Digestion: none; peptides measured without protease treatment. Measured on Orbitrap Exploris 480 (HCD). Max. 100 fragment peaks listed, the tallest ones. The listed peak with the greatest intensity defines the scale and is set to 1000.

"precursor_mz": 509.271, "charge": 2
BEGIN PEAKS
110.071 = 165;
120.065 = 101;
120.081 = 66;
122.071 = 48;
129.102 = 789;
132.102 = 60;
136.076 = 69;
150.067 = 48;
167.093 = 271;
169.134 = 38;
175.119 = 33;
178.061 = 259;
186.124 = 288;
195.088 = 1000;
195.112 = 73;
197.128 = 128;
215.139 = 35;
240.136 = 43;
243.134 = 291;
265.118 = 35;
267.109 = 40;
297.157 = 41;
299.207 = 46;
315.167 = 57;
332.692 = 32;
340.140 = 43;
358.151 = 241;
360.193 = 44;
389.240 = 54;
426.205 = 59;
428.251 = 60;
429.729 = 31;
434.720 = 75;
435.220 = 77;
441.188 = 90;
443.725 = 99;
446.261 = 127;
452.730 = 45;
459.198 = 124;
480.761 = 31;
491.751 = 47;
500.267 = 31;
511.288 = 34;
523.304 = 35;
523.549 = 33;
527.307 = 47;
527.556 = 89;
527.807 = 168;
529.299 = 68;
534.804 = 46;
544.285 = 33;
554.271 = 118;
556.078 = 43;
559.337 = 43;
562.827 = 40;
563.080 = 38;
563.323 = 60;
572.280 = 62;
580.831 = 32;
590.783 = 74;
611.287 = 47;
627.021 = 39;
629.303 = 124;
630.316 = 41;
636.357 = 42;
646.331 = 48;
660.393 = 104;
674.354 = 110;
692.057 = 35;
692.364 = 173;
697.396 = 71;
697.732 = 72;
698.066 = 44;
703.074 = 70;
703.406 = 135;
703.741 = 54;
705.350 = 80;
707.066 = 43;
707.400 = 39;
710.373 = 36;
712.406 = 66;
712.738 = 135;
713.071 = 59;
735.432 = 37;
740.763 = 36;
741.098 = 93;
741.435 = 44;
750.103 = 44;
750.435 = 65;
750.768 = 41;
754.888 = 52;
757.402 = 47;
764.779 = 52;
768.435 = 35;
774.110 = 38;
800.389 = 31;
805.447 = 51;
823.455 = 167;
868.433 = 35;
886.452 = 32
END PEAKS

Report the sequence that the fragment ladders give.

Precursor m/z 509.271, charge 2+, neutral mass 1016.527 Da.

In the y series, reading runs from the C-terminus and begins at water plus a proton (19.018):
y1 132.102: +113.084 = L/I
y3 389.240: +257.138 = possibly E + K, or R + T (order not shown)
y4 446.261: +57.021 = G
y6 660.393: +214.132 = possibly L/I + T (order not shown)
y7 823.455: +163.062 = Y
From the last y ion up to MH+: 194.08 = possibly G + H (order not shown)

For the b series, read from the N-terminus and start from a proton (1.007):
b2 195.088: +194.081 = possibly G + H (order not shown)
b3 358.151: +163.063 = Y
b4 459.198: +101.047 = T
b5 572.280: +113.082 = L/I
b6 629.303: +57.023 = G
b7 757.402: +128.099 = K
Delta mass, final b ion to full peptide (MH+ minus water): 242.12 = possibly E + L/I, or K + N (order not shown)

Between the cleavages of b 757.402 and y 132.102, by the precursor mass: 129.04 = E

Sequence with mass gaps: (194.081 Da)YTLGKEL. L stands for leucine or isoleucine, which have the same mass.

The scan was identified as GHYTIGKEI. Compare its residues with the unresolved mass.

Gap 194.081 -> GH (194.080)
Peptide mass: 1016.529 Da (calculated).

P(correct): 99%
Peaks accounted for: 195.088 = b2; 243.134 = y2-H2O; 186.124 = int. GK; 167.093 = a2; 358.151 = b3; 823.455 = y7; 110.071 = immonium H; 197.128 = int. TI-H2O; 446.261 = y4; 629.303 = b6; 459.198 = b4; 554.271 = b5-H2O; 660.393 = y6; 443.725 = b8++; 441.188 = b4-H2O; 435.220 = b8-H2O++ iso1; 434.720 = b8-H2O++; 136.076 = immonium Y; 572.280 = b5; 428.251 = y4-H2O; 132.102 = y1; 315.167 = int. GKE; 389.240 = y3; 805.447 = y7-H2O; 757.402 = b7; 611.287 = b6-H2O; 299.207 = int. IGK; 340.140 = b3-H2O; 297.157 = int. GKE-H2O; 265.118 = int. YT; 868.433 = b8-H2O; 215.139 = int. TI; 544.285 = a5; 500.267 = prec-H2O++; 480.761 = y8++